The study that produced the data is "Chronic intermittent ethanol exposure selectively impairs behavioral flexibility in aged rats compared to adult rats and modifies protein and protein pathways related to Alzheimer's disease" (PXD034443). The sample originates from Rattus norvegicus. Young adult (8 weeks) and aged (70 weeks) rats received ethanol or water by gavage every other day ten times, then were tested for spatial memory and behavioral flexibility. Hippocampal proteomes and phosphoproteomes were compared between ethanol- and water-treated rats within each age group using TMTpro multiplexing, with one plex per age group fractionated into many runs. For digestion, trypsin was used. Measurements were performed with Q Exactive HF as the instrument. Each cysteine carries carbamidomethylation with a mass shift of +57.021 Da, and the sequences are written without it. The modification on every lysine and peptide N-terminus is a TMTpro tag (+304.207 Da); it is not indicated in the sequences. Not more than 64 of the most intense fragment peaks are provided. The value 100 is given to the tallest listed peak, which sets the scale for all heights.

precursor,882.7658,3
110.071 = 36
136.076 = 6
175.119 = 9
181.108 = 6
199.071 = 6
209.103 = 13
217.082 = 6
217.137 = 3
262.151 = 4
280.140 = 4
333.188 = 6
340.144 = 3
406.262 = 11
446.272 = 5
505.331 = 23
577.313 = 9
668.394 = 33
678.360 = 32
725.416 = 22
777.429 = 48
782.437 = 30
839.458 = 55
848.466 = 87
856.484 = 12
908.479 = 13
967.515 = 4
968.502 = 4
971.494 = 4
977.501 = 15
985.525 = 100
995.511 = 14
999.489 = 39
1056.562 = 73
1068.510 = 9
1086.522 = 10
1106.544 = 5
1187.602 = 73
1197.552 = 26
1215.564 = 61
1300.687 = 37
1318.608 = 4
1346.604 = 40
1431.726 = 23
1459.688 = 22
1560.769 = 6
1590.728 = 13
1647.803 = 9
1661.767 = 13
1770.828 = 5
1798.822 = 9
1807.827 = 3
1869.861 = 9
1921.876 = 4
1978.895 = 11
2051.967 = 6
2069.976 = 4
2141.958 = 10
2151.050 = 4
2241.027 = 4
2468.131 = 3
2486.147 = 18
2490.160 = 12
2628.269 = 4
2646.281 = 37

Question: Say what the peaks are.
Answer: H immonium (110.071); Y immonium (136.076); y1 (175.119); internal-AH-CO (181.108); internal-SE-H2O (199.071); internal-AH (209.103); internal-SE (217.082); y2 (262.151); internal-AHA (280.140); y3 (333.188); internal-MAH (340.144); b1 (406.262); y4 (446.272); b2 (505.331); y5 (577.313); b3 (668.394); y6 (678.360); b4 (725.416); y7 (777.429); b5 (782.437); b6 (839.458); y8 (848.466); y9-H2O (967.515); y9-NH3 (968.502); a7 (971.494); y9 (985.525); b7 (999.489); y10 (1056.562); b8-H2O (1068.510); b8 (1086.522); y11 (1187.602); b9-H2O (1197.552); b9 (1215.564); y12 (1300.687); a10 (1318.608); b10 (1346.604); y13 (1431.726); b11 (1459.688); y14 (1560.769); b12 (1590.728); y15 (1647.803); b13 (1661.767); a14 (1770.828); b14 (1798.822); y16 (1807.827); b15 (1869.861); y18 (1921.876); y19 (1978.895); b17-H2O (2051.967); b17 (2069.976); y20 (2141.958); y21 (2241.027); prec (2646.281)

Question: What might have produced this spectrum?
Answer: TVYGGGCSEMLMAHAVTMLASR
Estimated probability: 99%

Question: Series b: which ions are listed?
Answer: b1, b2, b3, b4, b5, b6, b7, b8, b9, b10, b11, b12, b13, b14, b15 and b17.